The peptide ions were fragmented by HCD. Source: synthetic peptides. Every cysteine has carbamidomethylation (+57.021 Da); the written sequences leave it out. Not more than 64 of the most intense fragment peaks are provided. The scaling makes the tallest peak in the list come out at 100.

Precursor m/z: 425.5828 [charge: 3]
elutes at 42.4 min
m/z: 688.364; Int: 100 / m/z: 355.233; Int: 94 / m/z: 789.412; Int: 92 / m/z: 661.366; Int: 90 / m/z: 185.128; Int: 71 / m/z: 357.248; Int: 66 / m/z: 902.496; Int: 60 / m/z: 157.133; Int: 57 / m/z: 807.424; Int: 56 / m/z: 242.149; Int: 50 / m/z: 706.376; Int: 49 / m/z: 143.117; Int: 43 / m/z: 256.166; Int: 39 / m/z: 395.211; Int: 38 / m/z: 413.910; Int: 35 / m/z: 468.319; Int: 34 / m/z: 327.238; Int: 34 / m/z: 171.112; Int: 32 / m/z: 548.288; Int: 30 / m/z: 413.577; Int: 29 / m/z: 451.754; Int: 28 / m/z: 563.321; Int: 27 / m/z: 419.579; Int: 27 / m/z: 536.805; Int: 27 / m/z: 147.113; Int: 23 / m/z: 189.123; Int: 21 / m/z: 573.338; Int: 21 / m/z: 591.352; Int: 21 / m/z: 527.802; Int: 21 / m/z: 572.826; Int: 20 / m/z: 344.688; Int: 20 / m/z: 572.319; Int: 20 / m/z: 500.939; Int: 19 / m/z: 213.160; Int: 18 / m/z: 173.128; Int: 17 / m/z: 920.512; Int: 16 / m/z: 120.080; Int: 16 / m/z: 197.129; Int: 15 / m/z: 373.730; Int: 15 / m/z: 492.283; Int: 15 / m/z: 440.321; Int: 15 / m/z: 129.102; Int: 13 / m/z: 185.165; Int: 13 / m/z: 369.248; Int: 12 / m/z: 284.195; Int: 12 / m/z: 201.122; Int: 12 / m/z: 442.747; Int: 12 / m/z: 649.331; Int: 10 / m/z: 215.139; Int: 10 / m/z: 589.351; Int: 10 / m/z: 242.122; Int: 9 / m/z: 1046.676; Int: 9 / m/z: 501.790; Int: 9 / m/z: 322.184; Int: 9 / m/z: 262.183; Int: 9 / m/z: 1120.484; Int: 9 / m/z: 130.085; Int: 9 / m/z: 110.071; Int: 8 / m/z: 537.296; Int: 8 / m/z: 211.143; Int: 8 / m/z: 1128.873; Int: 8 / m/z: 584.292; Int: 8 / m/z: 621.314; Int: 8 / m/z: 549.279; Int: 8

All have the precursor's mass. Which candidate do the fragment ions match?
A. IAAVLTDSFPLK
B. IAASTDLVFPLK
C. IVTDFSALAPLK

A (IAAVLTDSFPLK). Looking at matched b and y ions, we get 10 for A, 4 for B and 3 for C.

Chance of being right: 0.99
Fragment annotation:
m/z 120.080: imm F
m/z 129.102: y1-H2O
m/z 130.085: y1-NH3
m/z 143.117: internal AV-CO
m/z 147.113: y1
m/z 157.133: a2
m/z 171.112: internal AV
m/z 185.128: b2
m/z 185.165: internal VL-CO
m/z 197.129: internal LT-H2O
m/z 211.143: internal PL
m/z 213.160: internal VL
m/z 215.139: internal LT
m/z 242.149: internal AAV
m/z 256.166: b3
m/z 284.195: internal AVL
m/z 327.238: a4
m/z 344.688: y6-H2O^2
m/z 355.233: b4
m/z 357.248: y3
m/z 395.211: y7-H2O^2
m/z 419.579: precursor-H2O^3
m/z 440.321: a5
m/z 451.754: y8-H2O^2
m/z 468.319: b5
m/z 536.805: y10-H2O^2
m/z 537.296: y10-NH3^2
m/z 572.319: y11-H2O^2
m/z 573.338: y5-H2O
m/z 591.352: y5
m/z 688.364: y6-H2O
m/z 706.376: y6
m/z 789.412: y7-H2O
m/z 807.424: y7
m/z 902.496: y8-H2O
m/z 920.512: y8